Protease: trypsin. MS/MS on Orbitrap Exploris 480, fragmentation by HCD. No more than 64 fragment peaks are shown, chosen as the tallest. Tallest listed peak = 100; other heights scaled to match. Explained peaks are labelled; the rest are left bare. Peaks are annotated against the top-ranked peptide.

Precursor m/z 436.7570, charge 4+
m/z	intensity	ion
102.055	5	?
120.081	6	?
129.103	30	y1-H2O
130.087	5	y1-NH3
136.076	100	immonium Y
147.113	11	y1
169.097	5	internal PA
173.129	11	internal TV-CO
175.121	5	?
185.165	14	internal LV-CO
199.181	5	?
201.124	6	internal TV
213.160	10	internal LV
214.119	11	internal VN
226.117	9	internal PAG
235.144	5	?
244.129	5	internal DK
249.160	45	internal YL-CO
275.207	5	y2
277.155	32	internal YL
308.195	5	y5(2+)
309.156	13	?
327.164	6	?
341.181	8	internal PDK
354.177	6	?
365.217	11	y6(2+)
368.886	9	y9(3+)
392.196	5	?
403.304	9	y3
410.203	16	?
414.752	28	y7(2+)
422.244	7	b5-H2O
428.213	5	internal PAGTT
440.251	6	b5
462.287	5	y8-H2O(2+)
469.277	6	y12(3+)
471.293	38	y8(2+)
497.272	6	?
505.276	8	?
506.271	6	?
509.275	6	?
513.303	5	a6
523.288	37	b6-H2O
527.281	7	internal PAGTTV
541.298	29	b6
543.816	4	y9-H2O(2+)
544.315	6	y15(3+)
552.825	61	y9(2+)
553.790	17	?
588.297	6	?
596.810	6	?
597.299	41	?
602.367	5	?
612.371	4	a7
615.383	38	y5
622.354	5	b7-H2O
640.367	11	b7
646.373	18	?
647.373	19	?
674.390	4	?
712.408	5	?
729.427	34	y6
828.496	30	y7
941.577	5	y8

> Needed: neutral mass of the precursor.
1742.999 Da = 4 × (m/z − 1.00728).

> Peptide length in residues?
Its length is 16 residues.

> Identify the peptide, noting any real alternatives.
IPAGTTVYLVNPDKKK
Match probability: 99%
Other candidates: none close